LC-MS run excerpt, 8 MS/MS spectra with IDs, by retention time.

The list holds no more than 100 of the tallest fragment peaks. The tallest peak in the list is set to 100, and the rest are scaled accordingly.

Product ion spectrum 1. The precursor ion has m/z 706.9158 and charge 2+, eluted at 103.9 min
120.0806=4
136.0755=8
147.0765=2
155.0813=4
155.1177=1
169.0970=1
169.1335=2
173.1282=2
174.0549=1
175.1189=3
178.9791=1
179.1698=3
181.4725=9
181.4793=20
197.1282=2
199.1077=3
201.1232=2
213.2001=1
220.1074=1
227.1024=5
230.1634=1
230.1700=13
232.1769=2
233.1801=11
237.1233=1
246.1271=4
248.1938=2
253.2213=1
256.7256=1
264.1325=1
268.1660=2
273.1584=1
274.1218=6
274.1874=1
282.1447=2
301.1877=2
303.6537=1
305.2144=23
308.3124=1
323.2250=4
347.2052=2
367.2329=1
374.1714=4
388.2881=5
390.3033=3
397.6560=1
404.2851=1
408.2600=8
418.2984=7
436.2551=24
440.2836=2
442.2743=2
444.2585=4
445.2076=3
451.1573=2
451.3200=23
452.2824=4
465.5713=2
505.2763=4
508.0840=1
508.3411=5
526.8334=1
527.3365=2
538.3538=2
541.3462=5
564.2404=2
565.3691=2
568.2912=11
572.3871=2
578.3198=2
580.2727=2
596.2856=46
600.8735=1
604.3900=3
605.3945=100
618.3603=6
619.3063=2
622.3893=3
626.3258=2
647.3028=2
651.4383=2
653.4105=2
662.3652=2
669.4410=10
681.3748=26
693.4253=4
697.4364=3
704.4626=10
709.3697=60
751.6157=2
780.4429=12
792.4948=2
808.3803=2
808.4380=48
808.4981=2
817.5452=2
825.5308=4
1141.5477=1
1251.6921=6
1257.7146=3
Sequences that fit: {"(tmtpro)-MC(cam)LVPGK(tmtpro)": 0.99}
Modifications: a TMTpro tag on the N-terminus, carbamidomethylation on C2 and a TMTpro tag on K7 | Calculated mass: 1411.8177 Da | Precursor error: -0.4 ppm
Assignments: y3 at 605.3945; b3 at 709.3697; b4 at 808.4380; b2 at 596.2856; a3 at 681.3748; b1 at 436.2551; tag ion at 305.2144; y1 at 451.3200; a4 at 780.4429; a2 at 568.2912; y4 at 704.4626; a1 at 408.2600; int C(cam)L at 274.1218; y2 at 508.3411; int PG at 155.0813; int C(cam)L-CO at 246.1271; y5 at 817.5452; int VP at 197.1282; int VP-CO at 169.1335; int LVPG at 367.2329

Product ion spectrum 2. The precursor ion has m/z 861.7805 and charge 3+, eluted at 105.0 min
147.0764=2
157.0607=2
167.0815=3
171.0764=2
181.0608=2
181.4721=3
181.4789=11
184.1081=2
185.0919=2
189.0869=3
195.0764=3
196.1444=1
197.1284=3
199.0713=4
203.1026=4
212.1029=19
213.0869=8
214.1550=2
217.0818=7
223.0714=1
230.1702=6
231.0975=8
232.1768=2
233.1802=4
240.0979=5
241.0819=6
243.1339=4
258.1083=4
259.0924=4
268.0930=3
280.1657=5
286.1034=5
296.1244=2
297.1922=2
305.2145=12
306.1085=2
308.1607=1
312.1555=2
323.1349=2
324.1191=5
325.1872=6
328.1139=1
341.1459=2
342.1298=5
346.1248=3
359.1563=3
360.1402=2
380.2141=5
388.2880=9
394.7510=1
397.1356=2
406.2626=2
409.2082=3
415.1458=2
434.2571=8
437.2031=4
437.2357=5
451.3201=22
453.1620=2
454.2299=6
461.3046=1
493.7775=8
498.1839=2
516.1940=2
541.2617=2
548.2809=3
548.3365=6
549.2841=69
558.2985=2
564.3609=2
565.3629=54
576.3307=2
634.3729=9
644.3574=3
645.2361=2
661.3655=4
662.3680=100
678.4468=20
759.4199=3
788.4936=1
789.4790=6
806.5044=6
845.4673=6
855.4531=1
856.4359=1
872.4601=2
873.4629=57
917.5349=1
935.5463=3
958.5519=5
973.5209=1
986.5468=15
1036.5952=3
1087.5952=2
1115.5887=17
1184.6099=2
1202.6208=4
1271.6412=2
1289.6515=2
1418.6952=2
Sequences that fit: {"(tmtpro)-EDLPNLESSEETEQINK(tmtpro)": 0.99}
Modifications: a TMTpro tag on the N-terminus and a TMTpro tag on K17 | Calculated mass: 2582.3209 Da | Precursor error: -0.5 ppm
Assignments: b3 at 662.3680; b2 at 549.2841; b5 at 873.4629; y2 at 565.3629; y1 at 451.3201; y3 at 678.4468; int PN at 212.1029; b7 at 1115.5887; b6 at 986.5468; tag ion at 305.2145; a3 at 634.3729; b1 at 434.2571; int ET at 231.0975; int ET-H2O at 213.0869; int ES at 217.0818; int PNLE at 454.2299; y4 at 806.5044; y4-NH3 at 789.4790; int EE-H2O at 241.0819; y2-NH3 at 548.3365; int LPN at 325.1872; a5 at 845.4673; int EQ-H2O at 240.0979; a6 at 958.5519; int EET-H2O at 342.1298; int ES-H2O at 199.0713; int EE at 259.0924; int ET-CO at 203.1026; b8 at 1202.6208; int LE at 243.1339; int EQ at 258.1083; int ES-CO at 189.0869; y5 at 935.5463; int TEQ at 359.1563; b4 at 759.4199; b3-H2O at 644.3574; y6 at 1036.5952; int SEE at 346.1248; b9-H2O at 1271.6412; b8-H2O at 1184.6099; int TEQ-H2O at 341.1459; int PN-CO at 184.1081; int PNLES at 541.2617; a7 at 1087.5952; b10 at 1418.6952; a1 at 406.2626; int EET at 360.1402; b9 at 1289.6515; int SEE-H2O at 328.1139; y5-H2O at 917.5349; b5-NH3 at 856.4359; y4-H2O at 788.4936; b5-H2O at 855.4531

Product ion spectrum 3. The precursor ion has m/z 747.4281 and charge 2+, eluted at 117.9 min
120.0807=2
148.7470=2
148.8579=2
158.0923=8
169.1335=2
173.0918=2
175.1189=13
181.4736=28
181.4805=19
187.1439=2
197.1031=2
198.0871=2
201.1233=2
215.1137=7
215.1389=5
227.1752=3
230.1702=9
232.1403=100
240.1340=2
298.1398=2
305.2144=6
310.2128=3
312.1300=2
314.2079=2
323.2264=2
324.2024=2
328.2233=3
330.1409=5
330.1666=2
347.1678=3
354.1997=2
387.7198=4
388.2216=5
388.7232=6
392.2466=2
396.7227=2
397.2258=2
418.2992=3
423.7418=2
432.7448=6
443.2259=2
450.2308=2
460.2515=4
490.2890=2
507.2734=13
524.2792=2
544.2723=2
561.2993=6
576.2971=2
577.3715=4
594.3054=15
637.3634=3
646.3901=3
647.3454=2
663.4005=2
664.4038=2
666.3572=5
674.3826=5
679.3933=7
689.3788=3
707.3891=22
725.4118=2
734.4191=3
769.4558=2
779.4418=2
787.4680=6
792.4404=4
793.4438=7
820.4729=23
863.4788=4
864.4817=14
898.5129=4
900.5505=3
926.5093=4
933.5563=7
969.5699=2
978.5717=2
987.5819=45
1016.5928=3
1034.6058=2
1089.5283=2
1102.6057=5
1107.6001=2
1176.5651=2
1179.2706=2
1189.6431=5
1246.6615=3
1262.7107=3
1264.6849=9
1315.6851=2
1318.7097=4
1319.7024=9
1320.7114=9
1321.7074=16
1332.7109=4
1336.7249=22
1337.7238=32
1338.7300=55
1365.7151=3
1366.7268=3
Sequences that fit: {"(tmtpro)-SDSILLTLDGR": 0.99}
Modifications: a TMTpro tag on the N-terminus | Calculated mass: 1492.8422 Da | Precursor error: -0.3 ppm
Assignments: y2 at 232.1403; y9 at 987.5819; b5 at 820.4729; b4 at 707.3891; b3 at 594.3054; b2 at 507.2734; y1 at 175.1189; y1-NH3 at 158.0923; y2-NH3 at 215.1137; a4 at 679.3933; b6 at 933.5563; tag ion at 305.2144; y5 at 561.2993; y7 at 787.4680; y10 at 1102.6057; y3-NH3 at 330.1409; int LT at 215.1389; y6 at 674.3826; y4 at 460.2515; y3 at 347.1678; b9 at 1262.7107; int LLT-H2O at 310.2128; b4-H2O at 689.3788; y8 at 900.5505; b7-H2O at 1016.5928; int IL at 227.1752; int LLT at 328.2233; y9-H2O at 969.5699; b1 at 392.2466; b7 at 1034.6058; int SIL at 314.2079; y4-NH3 at 443.2259; int SI at 201.1233; b3-H2O at 576.2971; int TLD at 330.1666; y5-NH3 at 544.2723; int LT-CO at 187.1439; y7-H2O at 769.4558

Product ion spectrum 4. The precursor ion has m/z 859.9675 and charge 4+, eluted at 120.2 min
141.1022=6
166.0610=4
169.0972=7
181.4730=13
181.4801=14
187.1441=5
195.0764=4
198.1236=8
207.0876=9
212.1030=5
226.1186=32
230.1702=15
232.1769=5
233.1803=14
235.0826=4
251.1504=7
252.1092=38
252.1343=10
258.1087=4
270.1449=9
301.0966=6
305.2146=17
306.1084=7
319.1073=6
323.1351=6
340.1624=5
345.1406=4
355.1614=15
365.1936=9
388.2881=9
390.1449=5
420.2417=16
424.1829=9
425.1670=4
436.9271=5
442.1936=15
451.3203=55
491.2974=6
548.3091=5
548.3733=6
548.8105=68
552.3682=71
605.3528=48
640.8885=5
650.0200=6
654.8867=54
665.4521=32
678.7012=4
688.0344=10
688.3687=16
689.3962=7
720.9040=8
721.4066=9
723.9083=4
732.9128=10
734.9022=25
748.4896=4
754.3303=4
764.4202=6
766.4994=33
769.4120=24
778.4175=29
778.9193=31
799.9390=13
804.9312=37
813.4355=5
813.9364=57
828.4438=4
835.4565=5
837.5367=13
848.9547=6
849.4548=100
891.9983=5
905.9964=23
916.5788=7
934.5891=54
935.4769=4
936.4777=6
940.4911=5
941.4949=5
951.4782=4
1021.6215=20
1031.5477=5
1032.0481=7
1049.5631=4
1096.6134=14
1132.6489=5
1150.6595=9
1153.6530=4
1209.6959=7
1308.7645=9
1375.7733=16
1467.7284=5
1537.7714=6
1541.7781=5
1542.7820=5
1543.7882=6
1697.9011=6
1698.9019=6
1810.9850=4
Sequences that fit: {"(tmtpro)-DK(tmtpro)EDLVC(cam)SAALHNPQESPATLTK(tmtpro)": 0.99}
Modifications: a TMTpro tag on the N-terminus, a TMTpro tag on K2, carbamidomethylation on C7 and a TMTpro tag on K23 | Calculated mass: 3435.8490 Da | Precursor error: -2.3 ppm
Assignments: b10++ at 849.4548; y2 at 552.3682; b4++ at 548.8105; b9++ at 813.9364; y1 at 451.3203; b6++ at 654.8867; y6 at 934.5891; b5++ at 605.3528; int HN at 252.1092; b9-H2O++ at 804.9312; y4 at 766.4994; int PQ at 226.1186; y3 at 665.4521; b8++ M+1 at 778.9193; b8++ at 778.4175; b7++ at 734.9022; b8-H2O++ at 769.4120; b11++ at 905.9964; y7 at 1021.6215; tag ion at 305.2146; b1 at 420.2417; b13+++ M+1 at 688.3687; y10 at 1375.7733; int PQE at 355.1614; int PQES at 442.1936; b4 at 1096.6134; y5 at 837.5367; int PAT-H2O at 252.1343; b13+++ at 688.0344; y8 at 1150.6595; int PAT at 270.1449; int LHN at 365.1936; b6 at 1308.7645; int PQ-CO at 198.1236; y6-H2O at 916.5788; int PA at 169.0972; int LH at 251.1504; b13++ M+1 at 1032.0481; b5 at 1209.6959; b10 M+1 at 1698.9019; int C(cam)SA-H2O at 301.0966; int PA-CO at 141.1022; b3++ at 491.2974; int C(cam)SA at 319.1073; b12+++ at 650.0200; b10 at 1697.9011; int NPQ at 340.1624; y8-H2O at 1132.6489; b13++ at 1031.5477; int C(cam)SAA at 390.1449; int NP at 212.1030; int QE at 258.1087; b11 at 1810.9850; y4-H2O at 748.4896; int QES at 345.1406

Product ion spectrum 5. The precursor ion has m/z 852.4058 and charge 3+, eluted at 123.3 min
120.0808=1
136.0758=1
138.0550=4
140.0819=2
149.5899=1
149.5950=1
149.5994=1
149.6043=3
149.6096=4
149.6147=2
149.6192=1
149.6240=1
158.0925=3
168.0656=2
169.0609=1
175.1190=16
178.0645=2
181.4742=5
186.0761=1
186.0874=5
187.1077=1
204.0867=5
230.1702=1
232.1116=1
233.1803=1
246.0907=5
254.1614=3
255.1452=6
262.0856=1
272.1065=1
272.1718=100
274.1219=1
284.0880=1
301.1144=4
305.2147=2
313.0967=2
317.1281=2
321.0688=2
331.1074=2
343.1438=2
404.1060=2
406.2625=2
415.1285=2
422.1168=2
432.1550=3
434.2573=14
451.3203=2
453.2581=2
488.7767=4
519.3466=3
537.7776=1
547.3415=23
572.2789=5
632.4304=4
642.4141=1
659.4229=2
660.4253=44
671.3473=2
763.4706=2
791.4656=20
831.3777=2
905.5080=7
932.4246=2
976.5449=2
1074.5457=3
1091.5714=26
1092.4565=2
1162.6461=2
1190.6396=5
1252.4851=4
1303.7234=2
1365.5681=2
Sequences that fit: {"(tmtpro)-ELLMNADVIC(cam)C(cam)TC(cam)VGAGDPR": 0.99}
Modifications: a TMTpro tag on the N-terminus, carbamidomethylation on C10, carbamidomethylation on C11 and carbamidomethylation on C13 | Calculated mass: 2554.1973 Da | Precursor error: -0.7 ppm
Assignments: y2 at 272.1718; b3 at 660.4253; b7 at 1091.5714; b2 at 547.3415; b4 at 791.4656; y1 at 175.1190; b1 at 434.2573; b5 at 905.5080; y2-NH3 at 255.1452; b8 at 1190.6396; y6 at 572.2789; int MN at 246.0907; int NA at 186.0874; y11 at 1252.4851; int NAD at 301.1144; a3 at 632.4304; y1-NH3 at 158.0925; a2 at 519.3466; b7-NH3 at 1074.5457; int MNAD at 432.1550; y2-H2O at 254.1614; y9 at 932.4246; b6 at 976.5449; int C(cam)C(cam) at 321.0688; tag ion at 305.2147; y8 at 831.3777; int C(cam)C(cam)T at 422.1168; b9 at 1303.7234; y10 at 1092.4565; y12 at 1365.5681; y7 at 671.3473; int C(cam)C(cam)T-H2O at 404.1060; a8 at 1162.6461; int MNA at 317.1281; a1 at 406.2625; a4 at 763.4706; int C(cam)T at 262.0856; int IC(cam) at 274.1219; b3-H2O at 642.4141

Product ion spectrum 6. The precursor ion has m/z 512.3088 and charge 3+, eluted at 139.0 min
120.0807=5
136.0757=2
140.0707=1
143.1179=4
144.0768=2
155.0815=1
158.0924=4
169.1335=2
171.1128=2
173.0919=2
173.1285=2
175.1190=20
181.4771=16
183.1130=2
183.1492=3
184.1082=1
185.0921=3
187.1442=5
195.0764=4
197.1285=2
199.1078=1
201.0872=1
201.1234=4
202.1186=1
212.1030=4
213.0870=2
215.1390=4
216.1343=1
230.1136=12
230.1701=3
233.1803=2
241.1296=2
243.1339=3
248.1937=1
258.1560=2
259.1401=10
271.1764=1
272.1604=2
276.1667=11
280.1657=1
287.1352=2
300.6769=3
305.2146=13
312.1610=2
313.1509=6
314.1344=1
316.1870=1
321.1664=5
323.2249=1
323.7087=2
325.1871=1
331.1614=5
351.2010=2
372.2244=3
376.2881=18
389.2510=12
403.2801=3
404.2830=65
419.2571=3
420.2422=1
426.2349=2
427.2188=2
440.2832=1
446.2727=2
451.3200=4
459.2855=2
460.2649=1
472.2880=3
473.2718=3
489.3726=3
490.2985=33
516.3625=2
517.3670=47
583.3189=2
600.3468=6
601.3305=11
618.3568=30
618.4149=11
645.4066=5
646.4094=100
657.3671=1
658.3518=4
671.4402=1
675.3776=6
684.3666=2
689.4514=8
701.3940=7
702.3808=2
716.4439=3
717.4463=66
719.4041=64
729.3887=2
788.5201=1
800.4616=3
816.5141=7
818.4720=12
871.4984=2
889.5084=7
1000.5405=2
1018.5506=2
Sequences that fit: {"(tmtpro)-VLEAVTQTLTR": 0.99}
Modifications: a TMTpro tag on the N-terminus | Calculated mass: 1533.9051 Da | Precursor error: -0.3 ppm
Assignments: b3 at 646.4094; b4 at 717.4463; b1 at 404.2830; y6 at 719.4041; b2 at 517.3670; y4 at 490.2985; y5 at 618.3568; y1 at 175.1190; a1 at 376.2881; tag ion at 305.2146; int TQ at 230.1136; y3 at 389.2510; y7 at 818.4720; y5-NH3 at 601.3305; y2 at 276.1667; a3 at 618.4149; y2-NH3 at 259.1401; a4 at 689.4514; b5 at 816.5141; y8 at 889.5084; y6-H2O at 701.3940; y5-H2O at 600.3468; int TQT-H2O at 313.1509; int TL-CO at 187.1442; int TQT at 331.1614; int AV-CO at 143.1179; int TL at 215.1390; y1-NH3 at 158.0924; int TQ-H2O at 212.1030; int VT at 201.1234; y5-H2O++ at 300.6769; y3-NH3 at 372.2244; y4-H2O at 472.2880; y7-H2O at 800.4616; int LE at 243.1339; y4-NH3 at 473.2718; a2 at 489.3726; y6-NH3 at 702.3808; y2-H2O at 258.1560; int AV at 171.1128; y8-H2O at 871.4984; y9 at 1018.5506; y6-H2O++ at 351.2010; int EA-CO at 173.0919; int VT-CO at 173.1285; int TL-H2O at 197.1285; int AVT at 272.1604; int VT-H2O at 183.1130; y9-H2O at 1000.5405; int TQ-CO at 202.1186; int EA at 201.0872; a5 at 788.5201; int TLT at 316.1870

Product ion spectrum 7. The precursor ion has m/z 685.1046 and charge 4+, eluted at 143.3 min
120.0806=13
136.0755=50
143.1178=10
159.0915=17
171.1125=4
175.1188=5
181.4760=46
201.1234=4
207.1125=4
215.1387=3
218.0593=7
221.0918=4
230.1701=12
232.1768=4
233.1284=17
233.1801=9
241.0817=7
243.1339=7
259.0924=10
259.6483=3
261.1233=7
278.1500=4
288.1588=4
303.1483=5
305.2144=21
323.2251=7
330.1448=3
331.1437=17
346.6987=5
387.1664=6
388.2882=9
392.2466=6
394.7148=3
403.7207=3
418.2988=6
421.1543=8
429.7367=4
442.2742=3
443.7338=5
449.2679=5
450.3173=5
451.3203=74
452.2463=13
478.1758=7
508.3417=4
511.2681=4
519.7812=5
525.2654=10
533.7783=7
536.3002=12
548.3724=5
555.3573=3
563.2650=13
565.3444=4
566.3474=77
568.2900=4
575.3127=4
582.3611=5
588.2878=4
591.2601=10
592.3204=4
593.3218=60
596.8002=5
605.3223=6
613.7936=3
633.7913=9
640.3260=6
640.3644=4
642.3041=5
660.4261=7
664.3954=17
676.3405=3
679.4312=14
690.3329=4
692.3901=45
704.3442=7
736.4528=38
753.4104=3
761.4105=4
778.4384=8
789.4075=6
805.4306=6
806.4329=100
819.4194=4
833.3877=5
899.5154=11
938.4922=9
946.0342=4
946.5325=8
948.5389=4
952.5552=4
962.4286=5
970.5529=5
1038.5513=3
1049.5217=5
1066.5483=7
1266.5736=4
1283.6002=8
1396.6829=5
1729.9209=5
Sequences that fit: {"(tmtpro)-SGSGVNPYC(cam)GLIEEAYGLDK(tmtpro)": 0.99}
Modifications: a TMTpro tag on the N-terminus, carbamidomethylation on C9 and a TMTpro tag on K20 | Calculated mass: 2736.3926 Da | Precursor error: -1.2 ppm
Assignments: b6 at 806.4329; y2 at 566.3474; y1 at 451.3203; b4 at 593.3218; Imm-Y at 136.0755; b5 at 692.3901; y4 at 736.4528; tag ion at 305.2144; int PY-CO at 233.1284; a5 at 664.3954; int C(cam)GL at 331.1437; y3 at 679.4312; b3 at 536.3002; y5 at 899.5154; int EE at 259.0924; int GL-CO at 143.1178; int PYC(cam)GL at 591.2601; int PYC(cam) at 421.1543; a6 at 778.4384; b10 at 1283.6002; b8 at 1066.5483; int PYC(cam)G at 478.1758; int PYC(cam)GLI at 704.3442; int IE at 243.1339; int C(cam)G at 218.0593; int PY at 261.1233; int EE-H2O at 241.0817; b1 at 392.2466; b6-NH3 at 789.4075; b11 at 1396.6829; y6 at 970.5529; b2 at 449.2679; b8-NH3 at 1049.5217; b4-H2O at 575.3127; int YG at 221.0918; int GL at 171.1125; b10-NH3 at 1266.5736; int IE-CO at 215.1387; a8 at 1038.5513

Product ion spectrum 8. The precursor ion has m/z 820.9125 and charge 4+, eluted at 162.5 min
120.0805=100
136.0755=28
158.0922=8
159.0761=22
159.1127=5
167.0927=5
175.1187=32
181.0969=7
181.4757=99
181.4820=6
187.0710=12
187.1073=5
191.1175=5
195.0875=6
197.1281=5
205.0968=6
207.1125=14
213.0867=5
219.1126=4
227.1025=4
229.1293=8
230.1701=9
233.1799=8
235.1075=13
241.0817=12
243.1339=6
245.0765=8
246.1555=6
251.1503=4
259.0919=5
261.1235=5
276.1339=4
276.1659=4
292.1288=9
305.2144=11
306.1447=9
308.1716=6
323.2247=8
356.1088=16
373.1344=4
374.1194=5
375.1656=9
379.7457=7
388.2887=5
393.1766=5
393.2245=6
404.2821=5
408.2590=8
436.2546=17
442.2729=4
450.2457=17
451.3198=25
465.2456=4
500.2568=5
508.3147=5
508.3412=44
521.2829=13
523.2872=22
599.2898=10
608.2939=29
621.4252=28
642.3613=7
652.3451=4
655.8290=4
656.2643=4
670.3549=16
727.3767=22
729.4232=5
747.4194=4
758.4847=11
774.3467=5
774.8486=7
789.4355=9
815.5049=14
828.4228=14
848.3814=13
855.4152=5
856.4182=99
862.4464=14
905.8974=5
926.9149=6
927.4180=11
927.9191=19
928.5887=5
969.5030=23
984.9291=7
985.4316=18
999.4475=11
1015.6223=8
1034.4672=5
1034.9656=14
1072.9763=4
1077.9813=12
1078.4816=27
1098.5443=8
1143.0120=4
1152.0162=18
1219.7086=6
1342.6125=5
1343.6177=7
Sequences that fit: {"(tmtpro)-MSFGEIEEDAYQEDLGFSLGHLGK(tmtpro)": 0.99}
Modifications: a TMTpro tag on the N-terminus and a TMTpro tag on K24 | Calculated mass: 3279.6255 Da | Precursor error: -1.4 ppm
Assignments: Imm-F at 120.0805; b5 at 856.4182; y2 at 508.3412; Imm-Y at 136.0755; y3 at 621.4252; y1 at 451.3198; b6 at 969.5030; b2 at 523.2872; b4 at 727.3767; b1 at 436.2546; int EED-H2O at 356.1088; b3 at 670.3549; y5 at 815.5049; a5 at 828.4228; y4 at 758.4847; tag ion at 305.2144; int SFG at 292.1288; y7 at 1015.6223; b7 at 1098.5443; y5++ at 408.2590; y4++ at 379.7457; a3 at 642.3613; b9 M+1 at 1343.6177; y9 at 1219.7086; int LGH at 308.1716; b9 at 1342.6125; int EED at 374.1194; y6 at 928.5887; y7++ at 508.3147; int QED at 373.1344; b3-H2O at 652.3451

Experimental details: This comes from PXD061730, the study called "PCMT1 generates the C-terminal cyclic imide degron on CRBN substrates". The study's record names Homo sapiens and Mus musculus. The sample: run type: fraction series; material: hippocampus; tmt channels: wild type and Crbn knockout mice (4 each); fraction: 7. For digestion, trypsin was used. Fragmentation: HCD; instrument: Orbitrap Eclipse.